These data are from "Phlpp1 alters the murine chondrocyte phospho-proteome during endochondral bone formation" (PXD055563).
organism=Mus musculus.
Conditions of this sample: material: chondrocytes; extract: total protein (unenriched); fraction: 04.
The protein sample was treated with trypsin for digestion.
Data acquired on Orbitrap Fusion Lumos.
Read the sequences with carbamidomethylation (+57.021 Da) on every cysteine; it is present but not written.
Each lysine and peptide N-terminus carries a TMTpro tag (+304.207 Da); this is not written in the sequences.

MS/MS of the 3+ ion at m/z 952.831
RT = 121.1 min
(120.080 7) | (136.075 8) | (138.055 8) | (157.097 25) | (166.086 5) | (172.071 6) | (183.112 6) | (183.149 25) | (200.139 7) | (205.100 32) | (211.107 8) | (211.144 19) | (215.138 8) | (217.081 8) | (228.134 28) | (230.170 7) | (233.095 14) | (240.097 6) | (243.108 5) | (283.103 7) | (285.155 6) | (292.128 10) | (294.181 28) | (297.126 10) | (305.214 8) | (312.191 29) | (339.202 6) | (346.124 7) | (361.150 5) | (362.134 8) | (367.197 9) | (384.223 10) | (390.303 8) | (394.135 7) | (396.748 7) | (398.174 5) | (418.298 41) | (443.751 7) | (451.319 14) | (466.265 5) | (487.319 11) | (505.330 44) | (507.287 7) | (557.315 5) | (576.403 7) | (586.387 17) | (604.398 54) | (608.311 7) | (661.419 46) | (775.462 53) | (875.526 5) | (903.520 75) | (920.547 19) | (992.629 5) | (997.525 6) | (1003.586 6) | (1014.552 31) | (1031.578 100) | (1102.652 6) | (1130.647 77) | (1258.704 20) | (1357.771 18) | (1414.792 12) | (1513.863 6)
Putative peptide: LSVGNQQVQVGVVQYSEEPITMF, 99%
Modifications: only the fixed ones
Chemical formula: C121[13C]7H203N29[15N]2O40S
Intensity explained: 86%
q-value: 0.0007
Specificity: one end was not made by the enzyme
Peak identities: 166.086 = y1; 297.126 = y2; 398.174 = y3; 608.311 = y5; 418.298 = b1; 505.330 = b2; 604.398 = b3; 661.419 = b4; 775.462 = b5; 903.520 = b6; 1031.578 = b7; 1130.647 = b8; 1258.704 = b9; 1357.771 = b10; 1414.792 = b11; 1513.863 = b12; 487.319 = b2-H2O; 586.387 = b3-H2O; 1014.552 = b7-NH3; 390.303 = a1; 576.403 = a3; 875.526 = a6; 1003.586 = a7; 1102.652 = a8; 157.097 = VG internal; 172.071 = GN internal; 183.149 = PI-CO internal; 200.139 = QV-CO internal; 205.100 = TM-CO internal; 211.144 = PI internal; 215.138 = IT internal; 217.081 = SE internal; 228.134 = QV internal; 233.095 = TM internal; 243.108 = NQ internal; 285.155 = QVG internal; 292.128 = QY internal; 294.181 = PIT-H2O internal; 312.191 = PIT internal; 346.124 = SEE internal; 384.223 = VQVG internal; 120.080 = immonium F; 136.075 = immonium Y; 305.214 = intact tag